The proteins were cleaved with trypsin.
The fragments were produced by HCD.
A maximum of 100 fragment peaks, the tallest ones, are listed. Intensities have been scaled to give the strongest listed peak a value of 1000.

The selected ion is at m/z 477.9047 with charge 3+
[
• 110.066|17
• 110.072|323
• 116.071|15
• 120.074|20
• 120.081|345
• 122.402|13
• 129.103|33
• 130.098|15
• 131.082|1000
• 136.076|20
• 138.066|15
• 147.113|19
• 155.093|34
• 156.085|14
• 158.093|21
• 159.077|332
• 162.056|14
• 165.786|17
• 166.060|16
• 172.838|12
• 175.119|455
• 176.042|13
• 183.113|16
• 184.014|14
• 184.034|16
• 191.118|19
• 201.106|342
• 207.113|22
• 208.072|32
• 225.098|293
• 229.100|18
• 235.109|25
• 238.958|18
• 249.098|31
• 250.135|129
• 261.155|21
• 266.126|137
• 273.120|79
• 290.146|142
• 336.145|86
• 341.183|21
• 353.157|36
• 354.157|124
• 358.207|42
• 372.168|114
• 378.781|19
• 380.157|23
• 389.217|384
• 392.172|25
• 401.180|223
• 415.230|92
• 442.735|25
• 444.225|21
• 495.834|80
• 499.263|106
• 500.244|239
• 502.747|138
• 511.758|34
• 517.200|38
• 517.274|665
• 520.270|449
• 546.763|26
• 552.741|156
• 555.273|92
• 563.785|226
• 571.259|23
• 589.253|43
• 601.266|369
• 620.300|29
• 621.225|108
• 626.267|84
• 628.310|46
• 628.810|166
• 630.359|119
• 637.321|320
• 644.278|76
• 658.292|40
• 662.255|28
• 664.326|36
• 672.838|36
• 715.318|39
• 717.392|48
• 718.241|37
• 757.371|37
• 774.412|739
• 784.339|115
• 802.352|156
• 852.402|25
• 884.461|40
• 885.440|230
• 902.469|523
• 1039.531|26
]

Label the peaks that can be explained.
m/z 175.119: y1
m/z 290.146: y2
m/z 389.217: y3
m/z 517.274: y4
m/z 630.359: y5
m/z 717.392: y6
m/z 774.412: y7
m/z 902.469: y8
m/z 1039.531: y9
m/z 520.270: y9²⁺
m/z 563.785: y10²⁺
m/z 637.321: y11²⁺
m/z 672.838: y12²⁺
m/z 159.077: b2
m/z 658.292: b6
m/z 715.318: b7
m/z 802.352: b8
m/z 158.093: y1-NH3
m/z 273.120: y2-NH3
m/z 499.263: y4-H2O
m/z 500.244: y4-NH3
m/z 250.135: y4-H2O²⁺
m/z 884.461: y8-H2O
m/z 885.440: y8-NH3
m/z 442.735: y8-H2O²⁺
m/z 511.758: y9-NH3²⁺
m/z 555.273: y10-NH3²⁺
m/z 628.310: y11-H2O²⁺
m/z 628.810: y11-NH3²⁺
m/z 664.326: y12-NH3²⁺
m/z 784.339: b8-H2O
m/z 131.082: a2
m/z 207.113: int(FS-CO)
m/z 225.098: int(SH)
m/z 235.109: int(FS)
m/z 266.126: int(HQ)
m/z 353.157: int(SHQ)
m/z 354.157: int(FSH-H2O)
m/z 372.168: int(FSH)
m/z 110.072: immonium H
m/z 120.081: immonium F

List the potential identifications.
* SAFSHQGSIQVDR (confidence 0.99)

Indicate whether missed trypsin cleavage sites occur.
There are none.

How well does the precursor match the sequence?
With a calculated m/z of 477.9040, the error comes to +1.4 ppm.

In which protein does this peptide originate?
Cytochrome P450 4A22 (CYP4A22, Q5TCH4), residues 200 to 212.

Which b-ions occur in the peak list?
b2, b6, b7 and b8.